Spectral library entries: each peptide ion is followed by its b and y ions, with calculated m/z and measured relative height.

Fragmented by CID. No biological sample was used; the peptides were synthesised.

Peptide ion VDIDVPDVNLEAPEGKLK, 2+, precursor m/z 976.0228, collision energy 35
328.1867   4 = b3
388.2918   1 = y3
443.2137   23 = b4
445.3133   6 = y4
492.7899   1 = y9 2+
542.2820   15 = b5
574.3559   2 = y5
599.3455   7 = y11 2+
639.3348   6 = b6
656.8590   1 = y12 2+
671.4086   24 = y6
705.3854   36 = y13 2+
742.4457   28 = y7
754.9196   21 = y14 2+
812.4330   15 = y15 2+
846.4280   2 = b16 2+
853.4302   5 = b8
868.9751   57 = y16 2+
871.4883   18 = y8
902.9700   6 = b17 2+
967.4731   36 = b9
984.5724   4 = y9
1080.5571   5 = b10
1098.6154   13 = y10
1197.6837   10 = y11
1209.5997   4 = b11
1280.6368   6 = b12
1312.7107   5 = y12
1377.6897   2 = b13
1409.7634   100 = y13
1506.7322   2 = b14
1508.8319   7 = y14
1623.8589   1 = y15
1691.8486   1 = b16
1804.9327   3 = b17

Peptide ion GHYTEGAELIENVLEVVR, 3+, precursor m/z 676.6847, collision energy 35
195.0876   1 = b2
230.1030   1 = b4 2+
251.6528   1 = y4 2+
274.1874   16 = y2
294.6243   1 = b5 2+
323.1350   1 = b6 2+
358.1510   2 = b3
358.6536   2 = b7 2+
373.2558   20 = y3
414.7505   2 = y7 2+
423.1748   2 = b8 2+
459.1987   1 = b4
479.7169   13 = b9 2+
502.2984   60 = y4
535.8138   20 = y9 2+
536.2589   20 = b10 2+
588.2413   2 = b5
592.3559   7 = y10 2+
600.7802   23 = b11 2+
615.3824   68 = y5
645.2627   2 = b6
656.8772   3 = y11 2+
657.8017   25 = b12 2+
692.3958   1 = y12 2+
707.3359   55 = b13 2+
714.4509   9 = y6
716.2998   2 = b7
763.8779   50 = b14 2+
785.4278   1 = y14 2+
828.3992   50 = b15 2+
828.4938   50 = y7
835.9516   1 = y15 2+
845.3424   7 = b8
877.9334   37 = b16 2+
917.4833   1 = y16 2+
927.4677   100 = b17 2+
957.5364   22 = y8
958.4265   27 = b9
1070.6205   5 = y9
1071.5105   7 = b10
1183.7045   1 = y10
1200.5531   2 = b11
1314.5961   1 = b12
1413.6644   1 = b13

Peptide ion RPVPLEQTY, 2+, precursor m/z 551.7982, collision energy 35
182.0812   11 = y1
254.1611   9 = b2
282.1868   1 = b5 2+
283.1288   19 = y2
346.7081   1 = b6 2+
353.2296   41 = b3
411.1874   12 = y3
450.2823   1 = b4
461.2613   100 = b8 2+
540.2300   3 = y4
563.3664   7 = b5
653.3141   1 = y5
692.4090   19 = b6
750.3668   35 = y6
820.4676   36 = b7
849.4352   6 = y7
921.5153   25 = b8

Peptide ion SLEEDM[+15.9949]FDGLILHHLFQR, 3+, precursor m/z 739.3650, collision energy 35
225.6266   1 = y3 2+
282.1686   1 = y4 2+
303.1775   1 = y2
330.1660   3 = b3
350.6981   1 = y5 2+
419.2275   2 = y6 2+
450.2459   2 = y3
459.2086   2 = b4
475.7696   3 = y7 2+
532.3116   6 = y8 2+
563.3300   3 = y4
574.2355   2 = b5
588.8536   1 = y9 2+
617.3644   9 = y10 2+
674.8779   7 = y11 2+
700.3889   5 = y5
721.2709   11 = b6
748.4120   10 = y12 2+
758.8530   1 = b13 2+
821.9297   18 = y13 2+
827.3825   1 = b14 2+
837.4478   3 = y6
868.3393   1 = b7
879.4432   38 = y14 2+
883.9246   1 = b15 2+
943.9645   62 = y15 2+
950.5319   2 = y7
957.4587   1 = b16 2+
983.3663   2 = b8
1008.4858   100 = y16 2+
1021.4880   1 = b17 2+
1040.3877   1 = b9
1063.6160   1 = y8
1153.4718   1 = b10
1176.7001   1 = y9
1233.7214   2 = y10
1266.5558   1 = b11
1348.7484   1 = y11
1379.6399   1 = b12
1516.6989   1 = b13
1886.9218   1 = y15

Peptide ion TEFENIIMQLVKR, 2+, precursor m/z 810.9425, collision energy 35
231.0975   1 = b2
303.2139   14 = y2
378.1660   4 = b3
402.2823   17 = y3
444.2784   5 = y7 2+
500.8204   3 = y8 2+
507.2086   4 = b4
515.3664   20 = y4
557.8419   20 = y9 2+
621.2515   12 = b5
622.3632   27 = y10 2+
643.4250   28 = y5
695.8974   93 = y11 2+
734.3356   31 = b6
760.4187   9 = y12 2+
774.4655   91 = y6
847.4196   15 = b7
887.5495   100 = y7
978.4601   6 = b8
1000.6336   18 = y8
1106.5187   7 = b9
1114.6765   25 = y9
1219.6028   7 = b10
1243.7191   7 = y10
1318.6711   9 = b11
1390.7875   6 = y11
1446.7661   5 = b12

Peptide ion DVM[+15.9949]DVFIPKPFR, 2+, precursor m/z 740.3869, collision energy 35
215.1026   1 = b2
322.1874   1 = y2
362.1380   9 = b3
379.2396   1 = y6 2+
419.2401   15 = y3
452.7738   1 = y7 2+
477.1650   16 = b4
502.3080   7 = y8 2+
531.2704   2 = b9 2+
547.3351   4 = y4
559.8215   3 = y9 2+
576.2334   14 = b5
633.3392   12 = y10 2+
644.3879   100 = y5
653.3311   1 = b11 2+
682.8734   14 = y11 2+
723.3018   19 = b6
757.4719   25 = y6
836.3859   13 = b7
904.5403   52 = y7
933.4387   1 = b8
1003.6088   8 = y8
1061.5336   1 = b9
1118.6357   8 = y9
1158.5863   1 = b10
1265.6711   1 = y10
1305.6548   1 = b11

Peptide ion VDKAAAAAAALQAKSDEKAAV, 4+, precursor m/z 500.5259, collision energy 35
172.1024   1 = b3 2+
189.1234   1 = y2
207.6210   1 = b4 2+
215.1026   2 = b2
243.1396   1 = b5 2+
259.1526   1 = y5 2+
260.1605   1 = y3
278.6581   1 = b6 2+
283.1555   1 = y8 3+
314.1767   7 = b7 2+
316.6661   1 = y6 2+
343.1976   2 = b3
349.6952   25 = b8 2+
360.1821   2 = y7 2+
385.2138   33 = b9 2+
387.2154   9 = y11 3+
388.2554   1 = y4
410.8945   10 = y12 3+
414.2347   2 = b4
420.7323   21 = b10 2+
424.2296   3 = y8 2+
427.5822   15 = b14 3+
434.5735   30 = y13 3+
456.5929   2 = b15 3+
458.2525   27 = y14 3+
459.7482   14 = y9 2+
477.2744   5 = b11 2+
481.9316   10 = y15 3+
485.2718   4 = b5
494.9352   1 = b16 3+
505.6106   1 = y16 3+
517.2980   2 = y5
523.7775   27 = y10 2+
529.2897   1 = y17 3+
537.9494   1 = b17 3+
552.9687   1 = y18 3+
556.3090   11 = b6
576.8222   2 = b13 2+
580.3195   55 = y11 2+
580.6477   55 = b18 3+
595.6670   9 = y19 3+
604.3268   1 = b19 3+
615.8381   74 = y12 2+
627.3461   24 = b7
628.0058   15 = b20 3+
632.3250   1 = y6
634.0093   11 = y20 3+
640.8697   4 = b14 2+
651.3566   100 = y13 2+
684.3857   1 = b15 2+
686.8752   39 = y14 2+
698.3832   23 = b8
719.3570   7 = y7
722.3937   5 = y15 2+
757.9123   1 = y16 2+
769.4203   10 = b9
828.9494   1 = y18 2+
840.4574   5 = b10
847.4520   1 = y8
905.9865   1 = b19 2+
918.4891   1 = y9
953.5414   1 = b11
1046.5476   1 = y10
1081.6000   1 = b12
1152.6372   1 = b13
1159.6317   1 = y11

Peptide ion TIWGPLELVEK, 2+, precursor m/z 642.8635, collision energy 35
215.1390   5 = b2
276.1554   1 = y2
365.7209   1 = y6 2+
375.2238   2 = y3
401.2183   4 = b3
414.2473   2 = y7 2+
442.7580   1 = y8 2+
458.2398   7 = b4
488.3079   3 = y4
535.7977   100 = y9 2+
555.2925   1 = b5
592.3397   1 = y10 2+
617.3505   1 = y5
668.3766   1 = b6
730.4345   1 = y6
797.4192   1 = b7
827.4873   12 = y7
884.5088   16 = y8
910.5033   1 = b8
1009.5717   1 = b9
1070.5880   42 = y9
1138.6143   1 = b10
1183.6721   1 = y10

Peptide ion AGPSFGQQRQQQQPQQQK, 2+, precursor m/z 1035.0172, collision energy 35
403.2299   3 = y3
460.2191   1 = b5
465.2330   4 = b9 2+
517.2405   1 = b6
531.2885   1 = y4
593.2916   5 = b11 2+
628.3413   62 = y5
645.2991   1 = b7
648.8420   1 = y10 2+
657.3209   2 = b12 2+
712.8713   1 = y11 2+
721.3502   5 = b13 2+
756.3999   4 = y6
773.3577   1 = b8
776.9006   2 = y12 2+
805.4113   5 = y13 2+
833.9059   2 = b15 2+
878.9455   8 = y14 2+
884.4584   4 = y7
897.9351   10 = b16 2+
922.4615   1 = y15 2+
929.4588   10 = b9
970.9879   36 = y16 2+
999.4987   7 = y17 2+
1012.5170   2 = y8
1057.5173   8 = b10
1140.5756   4 = y9
1185.5759   17 = b11
1296.6768   9 = y10
1313.6345   29 = b12
1424.7354   9 = y11
1441.6931   100 = b13
1538.7458   2 = b14
1552.7938   1 = y12
1609.8153   3 = y13
1666.8044   8 = b15
1756.8838   1 = y14
1794.8630   5 = b16
1843.9158   1 = y15
1940.9685   1 = y16

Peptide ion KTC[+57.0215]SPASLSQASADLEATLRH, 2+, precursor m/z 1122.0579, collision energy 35
312.1779   1 = y2
390.1806   2 = b3
425.2619   3 = y3
477.2126   4 = b4
526.3096   8 = y4
566.2768   1 = b11 2+
574.2654   1 = b5
592.3069   1 = y11 2+
597.3467   24 = y5
645.3025   5 = b6
645.3113   5 = b13 2+
656.3362   1 = y12 2+
726.3893   11 = y6
732.3345   5 = b7
756.3943   1 = y14 2+
759.3669   1 = b15 2+
823.8881   2 = b16 2+
835.4288   1 = y16 2+
839.4734   90 = y7
845.4186   18 = b8
859.4067   1 = b17 2+
883.9552   13 = y17 2+
909.9305   1 = b18 2+
927.4713   7 = y18 2+
932.4506   8 = b9
954.5003   19 = y8
966.4726   2 = b19 2+
1007.4866   16 = y19 2+
1025.5375   17 = y9
1044.5232   100 = b20 2+
1058.0104   28 = y20 2+
1060.5092   14 = b10
1112.5695   39 = y10
1131.5463   6 = b11
1183.6066   35 = y11
1218.5784   7 = b12
1289.6155   7 = b13
1311.6652   15 = y12
1398.6971   66 = y13
1404.6423   61 = b14
1511.7812   17 = y14
1517.7264   6 = b15
1598.8132   21 = y15
1646.7690   15 = b16
1669.8503   4 = y16
1717.8062   7 = b17
1766.9032   28 = y17
1818.8538   3 = b18
1853.9352   9 = y18
1931.9379   5 = b19